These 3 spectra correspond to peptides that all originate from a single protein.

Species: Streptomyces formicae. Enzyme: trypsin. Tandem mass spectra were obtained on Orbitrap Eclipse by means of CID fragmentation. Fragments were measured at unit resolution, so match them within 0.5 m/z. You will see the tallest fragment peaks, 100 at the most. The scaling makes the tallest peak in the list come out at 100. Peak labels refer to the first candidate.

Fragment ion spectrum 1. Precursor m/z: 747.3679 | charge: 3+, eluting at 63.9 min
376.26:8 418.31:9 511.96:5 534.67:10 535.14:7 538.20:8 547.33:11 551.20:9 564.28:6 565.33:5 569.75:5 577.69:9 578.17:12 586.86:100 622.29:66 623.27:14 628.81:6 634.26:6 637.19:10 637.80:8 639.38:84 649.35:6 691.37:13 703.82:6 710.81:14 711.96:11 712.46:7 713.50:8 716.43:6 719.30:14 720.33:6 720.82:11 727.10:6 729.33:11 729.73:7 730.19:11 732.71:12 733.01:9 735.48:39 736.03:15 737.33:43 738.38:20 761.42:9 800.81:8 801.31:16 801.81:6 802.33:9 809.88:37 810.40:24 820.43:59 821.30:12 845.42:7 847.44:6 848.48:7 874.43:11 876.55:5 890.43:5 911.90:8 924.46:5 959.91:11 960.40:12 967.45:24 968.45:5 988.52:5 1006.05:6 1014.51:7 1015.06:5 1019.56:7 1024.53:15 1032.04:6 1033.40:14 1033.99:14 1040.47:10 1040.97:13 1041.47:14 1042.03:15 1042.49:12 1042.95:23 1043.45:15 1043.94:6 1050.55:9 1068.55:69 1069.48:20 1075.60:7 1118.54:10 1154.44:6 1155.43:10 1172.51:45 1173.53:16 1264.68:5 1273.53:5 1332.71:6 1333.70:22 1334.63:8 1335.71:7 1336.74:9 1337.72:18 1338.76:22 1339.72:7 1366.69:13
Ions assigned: 622.29 = y6; 737.33 = y7; 874.43 = y8; 988.52 = y9; 1075.60 = y10; 538.20 = y10²⁺; 1172.51 = y11; 586.86 = y11²⁺; 1273.53 = y12; 637.19 = y12²⁺; 710.81 = y13²⁺; 847.44 = y16²⁺; 911.90 = y17²⁺; 418.31 = b1; 547.33 = b2; 634.26 = b3; 691.37 = b4; 820.43 = b5; 967.45 = b6; 1068.55 = b7; 1366.69 = b10; 809.88 = b12²⁺; 924.46 = b15²⁺; 960.40 = b16²⁺; 1033.40 = b17²⁺; 376.26 = y3-NH3; 719.30 = y7-H2O; 1050.55 = b7-H2O; 800.81 = b12-H2O²⁺; 1024.53 = b17-H2O²⁺; 623.27 = y6 isotope; 738.38 = y7 isotope; 821.30 = b5 isotope; 968.45 = b6 isotope; 1069.48 = b7 isotope; 1173.53 = y11 isotope
Hits:
- [+304.2071]-LESGEFTPSNHDGTAAFR [0.99]

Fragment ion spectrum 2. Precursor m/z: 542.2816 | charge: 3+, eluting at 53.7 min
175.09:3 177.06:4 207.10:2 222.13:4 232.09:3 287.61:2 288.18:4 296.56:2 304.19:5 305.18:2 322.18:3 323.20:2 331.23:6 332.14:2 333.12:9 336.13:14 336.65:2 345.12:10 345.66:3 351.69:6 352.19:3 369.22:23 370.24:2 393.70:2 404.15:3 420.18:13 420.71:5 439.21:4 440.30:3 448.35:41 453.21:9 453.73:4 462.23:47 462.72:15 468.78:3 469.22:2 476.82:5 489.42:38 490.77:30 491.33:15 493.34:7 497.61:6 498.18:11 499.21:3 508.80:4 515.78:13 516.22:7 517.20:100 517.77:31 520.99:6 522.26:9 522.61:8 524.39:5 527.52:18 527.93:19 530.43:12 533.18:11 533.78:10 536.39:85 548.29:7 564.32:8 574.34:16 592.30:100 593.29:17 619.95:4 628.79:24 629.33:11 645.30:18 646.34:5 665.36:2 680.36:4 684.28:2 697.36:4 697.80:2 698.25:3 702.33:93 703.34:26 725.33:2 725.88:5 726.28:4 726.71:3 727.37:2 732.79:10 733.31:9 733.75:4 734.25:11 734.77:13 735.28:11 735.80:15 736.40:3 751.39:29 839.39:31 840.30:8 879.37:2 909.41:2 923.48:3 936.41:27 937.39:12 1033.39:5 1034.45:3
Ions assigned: 175.09 = y1; 232.09 = y2; 369.22 = y3; 498.18 = y4; 645.30 = y5; 702.33 = y6; 351.69 = y6²⁺; 839.39 = y7; 420.18 = y7²⁺; 936.41 = y8; 468.78 = y8²⁺; 517.20 = y9²⁺; 491.33 = b1; 592.30 = b2; 923.48 = b5; 462.23 = b5²⁺; 490.77 = b6²⁺; 628.79 = b8²⁺; 697.36 = b9²⁺; 725.88 = b10²⁺; 684.28 = y6-H2O; 574.34 = b2-H2O; 453.21 = b5-H2O²⁺; 564.32 = a2 or b7²⁺; 536.39 = precursor-H2O³⁺; 370.24 = y3 isotope; 499.21 = y4 isotope; 593.29 = b2 isotope; 646.34 = y5 isotope; 703.34 = y6 isotope; 840.30 = y7 isotope; 937.39 = y8 isotope
Hits:
- [+304.2071]-WTPPHGFEHGR [0.99]

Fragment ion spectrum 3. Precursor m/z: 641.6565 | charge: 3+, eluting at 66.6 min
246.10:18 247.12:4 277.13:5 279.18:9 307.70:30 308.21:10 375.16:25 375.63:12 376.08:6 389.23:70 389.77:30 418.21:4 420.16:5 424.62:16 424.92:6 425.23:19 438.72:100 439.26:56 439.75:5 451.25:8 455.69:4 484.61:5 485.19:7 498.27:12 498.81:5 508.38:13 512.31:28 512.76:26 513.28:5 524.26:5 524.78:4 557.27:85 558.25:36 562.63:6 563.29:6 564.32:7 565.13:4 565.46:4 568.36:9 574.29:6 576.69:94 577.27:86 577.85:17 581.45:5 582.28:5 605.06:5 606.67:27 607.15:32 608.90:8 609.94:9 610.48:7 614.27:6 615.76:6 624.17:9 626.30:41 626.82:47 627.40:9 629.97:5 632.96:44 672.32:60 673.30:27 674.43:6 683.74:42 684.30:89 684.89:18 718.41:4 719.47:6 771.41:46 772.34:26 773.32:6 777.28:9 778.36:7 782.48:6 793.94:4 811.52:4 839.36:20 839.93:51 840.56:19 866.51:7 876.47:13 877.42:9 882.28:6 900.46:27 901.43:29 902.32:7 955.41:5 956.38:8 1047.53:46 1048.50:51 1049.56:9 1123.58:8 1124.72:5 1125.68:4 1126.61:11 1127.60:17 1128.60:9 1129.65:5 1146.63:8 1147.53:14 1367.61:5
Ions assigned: 246.10 = y2; 672.32 = y6; 771.41 = y7; 900.46 = y8; 1047.53 = y9; 524.26 = y9²⁺; 1146.63 = y10; 420.16 = b1; 614.27 = b3; 307.70 = b3²⁺; 777.28 = b4; 389.23 = b4²⁺; 876.47 = b5; 438.72 = b5²⁺; 512.31 = b6²⁺; 576.69 = b7²⁺; 626.30 = b8²⁺; 839.36 = b12²⁺; 279.18 = b2²⁺ or y5²⁺; 557.27 = y5 or b2; 683.74 = y12²⁺ or b9²⁺; 673.30 = y6 isotope; 772.34 = y7 isotope; 877.42 = b5 isotope
Hits:
- [+304.2071]-DHGYVFEVDPVDAR [0.99]

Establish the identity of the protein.
Secreted protein (KY5_1819c, A0A291Q5S1).

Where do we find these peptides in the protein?
LESGEFTPSNHDGTAAFR (89-106), DHGYVFEVDPVDAR (199-212), WTPPHGFEHGR (256-266).

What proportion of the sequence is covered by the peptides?
A total of 43 of 484 residues (9%).